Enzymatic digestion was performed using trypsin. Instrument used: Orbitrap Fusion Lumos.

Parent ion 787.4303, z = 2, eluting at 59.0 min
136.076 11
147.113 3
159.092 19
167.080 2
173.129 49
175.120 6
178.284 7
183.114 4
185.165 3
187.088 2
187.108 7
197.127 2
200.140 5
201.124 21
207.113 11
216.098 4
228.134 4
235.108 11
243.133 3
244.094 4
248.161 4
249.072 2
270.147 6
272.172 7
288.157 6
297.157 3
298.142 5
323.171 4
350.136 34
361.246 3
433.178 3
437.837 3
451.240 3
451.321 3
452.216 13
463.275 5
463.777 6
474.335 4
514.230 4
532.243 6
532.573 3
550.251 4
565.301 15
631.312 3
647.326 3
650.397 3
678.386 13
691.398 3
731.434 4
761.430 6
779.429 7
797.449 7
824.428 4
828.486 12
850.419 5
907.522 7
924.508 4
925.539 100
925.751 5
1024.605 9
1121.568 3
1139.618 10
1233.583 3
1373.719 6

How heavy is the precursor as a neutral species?
In daltons, 1572.846, from (m/z − 1.00728) × 2.

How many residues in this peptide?
A total of 14 residues.

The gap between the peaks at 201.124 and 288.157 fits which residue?
The two peaks differ by 87.033; this matches serine (S), residue mass 87.032.

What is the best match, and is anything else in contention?
TVSFDVPPQEILTK, probability 0.99

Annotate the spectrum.
147.113 = y1+, 173.129 = a2+, 183.114 = b2-H2O+, 187.108 = int. VS, 197.127 = int. VP, 201.124 = b2+, 207.113 = int. SF-CO, 235.108 = int. SF, 243.133 = int. EI, 248.161 = y2+, 270.147 = b3-H2O+, 288.157 = b3+, 323.171 = int. PPQ, 350.136 = int. SFD, 361.246 = y3+, 452.216 = int. PPQE, 463.275 = y8++, 474.335 = y4+, 532.243 = b5-H2O+, 550.251 = b5+, 565.301 = int. PPQEI, 631.312 = b6-H2O+, 678.386 = int. PPQEIL, 731.434 = y6+, 828.486 = y7+, 907.522 = y8-H2O+, 925.539 = y8+, 1024.605 = y9+, 1139.618 = y10+, 1373.719 = y12+

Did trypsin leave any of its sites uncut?
No site was missed.